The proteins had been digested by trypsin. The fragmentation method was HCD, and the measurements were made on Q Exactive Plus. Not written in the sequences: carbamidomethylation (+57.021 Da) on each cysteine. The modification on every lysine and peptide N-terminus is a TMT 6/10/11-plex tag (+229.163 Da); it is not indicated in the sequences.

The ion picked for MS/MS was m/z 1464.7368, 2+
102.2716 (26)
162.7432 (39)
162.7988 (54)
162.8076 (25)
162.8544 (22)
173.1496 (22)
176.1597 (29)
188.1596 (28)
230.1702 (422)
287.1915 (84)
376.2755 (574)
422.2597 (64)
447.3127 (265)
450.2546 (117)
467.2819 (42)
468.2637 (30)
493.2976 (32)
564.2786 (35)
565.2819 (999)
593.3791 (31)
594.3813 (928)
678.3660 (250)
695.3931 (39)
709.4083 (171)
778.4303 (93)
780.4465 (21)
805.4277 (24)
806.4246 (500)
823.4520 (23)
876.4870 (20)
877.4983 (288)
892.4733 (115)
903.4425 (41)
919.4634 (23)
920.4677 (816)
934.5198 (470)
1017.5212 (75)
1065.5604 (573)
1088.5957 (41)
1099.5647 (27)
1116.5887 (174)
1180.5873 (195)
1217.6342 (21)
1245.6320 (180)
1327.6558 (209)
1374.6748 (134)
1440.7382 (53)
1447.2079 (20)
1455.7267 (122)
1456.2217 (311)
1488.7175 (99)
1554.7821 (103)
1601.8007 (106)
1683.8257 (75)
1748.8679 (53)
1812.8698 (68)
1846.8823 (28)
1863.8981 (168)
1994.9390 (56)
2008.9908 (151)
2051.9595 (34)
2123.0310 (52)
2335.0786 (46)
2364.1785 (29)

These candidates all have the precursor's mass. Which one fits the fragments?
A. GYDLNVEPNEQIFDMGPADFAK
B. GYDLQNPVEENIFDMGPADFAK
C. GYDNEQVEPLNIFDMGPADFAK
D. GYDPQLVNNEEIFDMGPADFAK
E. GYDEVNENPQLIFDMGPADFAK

B - GYDLQNPVEENIFDMGPADFAK. Matches among the b and y ions: 23 for A, 34 for B, 24 for C, 24 for D and 22 for E.

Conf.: 0.99
Ions assigned:
- y1, 376.2755
- y2, 447.3127
- y3, 594.3813
- y4, 709.4083
- y5, 780.4465
- y6, 877.4983
- y7, 934.5198
- y8, 1065.5604
- y9, 1180.5873
- y10, 1327.6558
- y11, 1440.7382
- y12, 1554.7821
- y13, 1683.8257
- y14, 1812.8698
- y16, 2008.9908
- y17, 2123.0310
- y19, 2364.1785
- b1, 287.1915
- b2, 450.2546
- b3, 565.2819
- b4, 678.3660
- b5, 806.4246
- b6, 920.4677
- b7, 1017.5212
- b8, 1116.5887
- b9, 1245.6320
- b10, 1374.6748
- b11, 1488.7175
- b12, 1601.8007
- b13, 1748.8679
- b14, 1863.8981
- b15, 1994.9390
- b16, 2051.9595
- b19, 2335.0786
- b6-NH3, 903.4425
- b8-NH3, 1099.5647
- b14-NH3, 1846.8823
- a2, 422.2597
- a5, 778.4303
- a6, 892.4733
- a8, 1088.5957
- a9, 1217.6342
- precursor-H2O++, 1455.7267
- precursor-NH3++, 1456.2217
- intact tag, 230.1702